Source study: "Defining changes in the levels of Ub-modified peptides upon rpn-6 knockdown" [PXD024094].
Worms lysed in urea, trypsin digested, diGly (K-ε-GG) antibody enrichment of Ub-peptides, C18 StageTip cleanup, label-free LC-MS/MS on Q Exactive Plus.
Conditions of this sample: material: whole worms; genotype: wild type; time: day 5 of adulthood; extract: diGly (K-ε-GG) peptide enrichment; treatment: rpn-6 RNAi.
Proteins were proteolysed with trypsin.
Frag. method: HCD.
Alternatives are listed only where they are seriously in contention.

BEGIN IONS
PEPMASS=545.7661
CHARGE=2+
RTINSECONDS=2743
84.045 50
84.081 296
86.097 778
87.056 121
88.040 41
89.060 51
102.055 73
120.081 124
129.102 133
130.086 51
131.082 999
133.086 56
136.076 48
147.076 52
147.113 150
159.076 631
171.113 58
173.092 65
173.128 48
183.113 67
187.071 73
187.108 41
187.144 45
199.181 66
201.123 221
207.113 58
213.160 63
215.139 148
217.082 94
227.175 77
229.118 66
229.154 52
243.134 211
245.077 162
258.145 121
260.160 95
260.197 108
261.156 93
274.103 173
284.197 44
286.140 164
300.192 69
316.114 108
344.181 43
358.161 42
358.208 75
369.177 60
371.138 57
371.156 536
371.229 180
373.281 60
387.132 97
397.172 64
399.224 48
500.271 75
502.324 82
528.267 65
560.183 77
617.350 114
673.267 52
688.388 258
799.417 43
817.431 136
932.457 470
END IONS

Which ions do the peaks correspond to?
147.113 (y1); 260.197 (y2); 373.281 (y3); 502.324 (y4); 617.350 (y5); 688.388 (y6); 817.431 (y7); 932.457 (y8); 159.076 (b2); 274.103 (b3); 129.102 (y1-H2O); 130.086 (y1-NH3); 799.417 (y7-H2O); 131.082 (a2); 187.071 (internal-AD); 199.181 (internal-LL-CO); 215.139 (internal-EL-CO); 217.082 (internal-DE-CO); 227.175 (internal-LL); 243.134 (internal-EL); 245.077 (internal-DE); 316.114 (internal-ADE); 358.161 (internal-DEL); 84.045 (immonium E-H2O); 84.081 (immonium K-NH3); 86.097 (immonium L/I); 88.040 (immonium D); 102.055 (immonium E)

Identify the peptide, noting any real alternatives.
SADEADELLK
Est. probability: 99%

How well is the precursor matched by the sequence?
Referenced to the computed m/z of 545.7668, the error is -1.2 ppm.

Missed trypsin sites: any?
No missed sites.